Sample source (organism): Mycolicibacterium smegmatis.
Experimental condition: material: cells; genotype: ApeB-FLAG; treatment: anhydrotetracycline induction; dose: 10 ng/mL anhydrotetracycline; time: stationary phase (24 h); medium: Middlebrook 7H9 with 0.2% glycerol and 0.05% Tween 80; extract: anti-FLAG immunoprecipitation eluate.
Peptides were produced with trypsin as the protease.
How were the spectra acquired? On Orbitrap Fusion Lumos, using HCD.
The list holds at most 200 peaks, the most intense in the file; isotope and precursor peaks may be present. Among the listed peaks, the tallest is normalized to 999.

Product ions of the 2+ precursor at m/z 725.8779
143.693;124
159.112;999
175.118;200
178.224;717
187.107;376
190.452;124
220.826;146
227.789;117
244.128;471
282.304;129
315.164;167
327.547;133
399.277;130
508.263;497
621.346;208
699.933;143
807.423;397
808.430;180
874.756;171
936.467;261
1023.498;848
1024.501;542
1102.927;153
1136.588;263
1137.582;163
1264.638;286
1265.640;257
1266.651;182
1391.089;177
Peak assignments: y_1 = 175.118, y_3 = 508.263, y_4 = 621.346, y_5 = 807.423, y_6 = 936.467, y_7 = 1023.498, y_8 = 1136.588, y_10 = 1264.638, b_2 = 187.107, b_3 = 244.128, b_4 = 315.164, a_2 = 159.112, y_5 isotope = 808.430, y_7 isotope = 1024.501, y_8 isotope = 1137.582, y_10 isotope = 1265.640, y_10 2nd isotope = 1266.651
Peptide call: SVGALSEWLFWR, very strong, 99%
Elemental formula: C70H99N17O17 | Calculated monoisotopic mass: 1449.7405 Da | Error: +0.5 ppm | Explained intensity: 74% | Cleavages seen: 9 of 11 | Residues the ladder does not order: S1-V2, F10-W11